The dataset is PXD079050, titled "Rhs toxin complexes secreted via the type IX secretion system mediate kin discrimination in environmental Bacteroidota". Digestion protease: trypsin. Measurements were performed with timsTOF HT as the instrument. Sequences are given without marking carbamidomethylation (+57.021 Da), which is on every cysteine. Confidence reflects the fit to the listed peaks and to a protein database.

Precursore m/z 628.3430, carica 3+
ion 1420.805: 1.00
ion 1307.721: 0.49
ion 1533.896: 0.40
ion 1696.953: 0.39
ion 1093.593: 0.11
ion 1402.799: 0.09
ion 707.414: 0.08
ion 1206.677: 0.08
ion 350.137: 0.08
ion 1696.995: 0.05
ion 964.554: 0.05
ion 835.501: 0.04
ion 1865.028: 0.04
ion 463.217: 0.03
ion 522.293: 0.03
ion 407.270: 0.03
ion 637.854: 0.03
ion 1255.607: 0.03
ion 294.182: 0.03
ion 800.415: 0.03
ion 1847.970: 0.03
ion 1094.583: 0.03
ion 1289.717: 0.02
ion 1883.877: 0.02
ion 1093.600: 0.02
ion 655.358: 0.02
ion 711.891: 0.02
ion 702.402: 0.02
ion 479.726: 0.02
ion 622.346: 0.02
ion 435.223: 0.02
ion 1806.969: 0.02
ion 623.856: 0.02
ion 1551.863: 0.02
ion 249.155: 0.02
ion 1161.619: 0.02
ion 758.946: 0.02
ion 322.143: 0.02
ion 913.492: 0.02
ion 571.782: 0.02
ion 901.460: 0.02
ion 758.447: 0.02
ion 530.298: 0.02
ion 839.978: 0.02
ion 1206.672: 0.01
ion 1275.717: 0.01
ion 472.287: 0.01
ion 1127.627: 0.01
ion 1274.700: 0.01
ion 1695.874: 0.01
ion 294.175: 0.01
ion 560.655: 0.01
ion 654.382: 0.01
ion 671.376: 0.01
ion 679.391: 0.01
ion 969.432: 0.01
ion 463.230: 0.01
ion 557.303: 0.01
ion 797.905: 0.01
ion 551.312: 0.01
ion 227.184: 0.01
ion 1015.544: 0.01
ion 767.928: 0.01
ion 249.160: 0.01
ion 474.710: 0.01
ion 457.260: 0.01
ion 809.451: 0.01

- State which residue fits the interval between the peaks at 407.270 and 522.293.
  gap=115.023; residue=aspartate (D); residue mass=115.027

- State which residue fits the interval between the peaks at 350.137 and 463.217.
  The peaks are 113.080 apart, matching leucine or isoleucine (L/I) with residue mass 113.084.

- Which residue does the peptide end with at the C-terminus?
  Lysine (K)

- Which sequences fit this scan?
  GEYIITIEEKGKDIFK (confidence 0.99)

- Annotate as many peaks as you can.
  294.182	y2
322.143	a3
350.137	b3
407.270	y3
435.223	a4
463.217	b4
522.293	y4
622.346	parent-H2O 3+
702.402	y12-NH3 2+
707.414	y6
758.447	y13-H2O 2+
758.946	y13-NH3 2+
835.501	y7
839.978	y14-H2O 2+
901.460	b8-H2O
913.492	y15 2+
964.554	y8
1093.593	y9
1206.672	y10
1289.717	y11-H2O
1307.721	y11
1402.799	y12-H2O
1420.805	y12
1533.896	y13
1696.953	y14

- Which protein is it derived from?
  T9SS C-terminal target domain-containing protein (D1632_17430, A0A3M7L5T4), residues 947 to 962.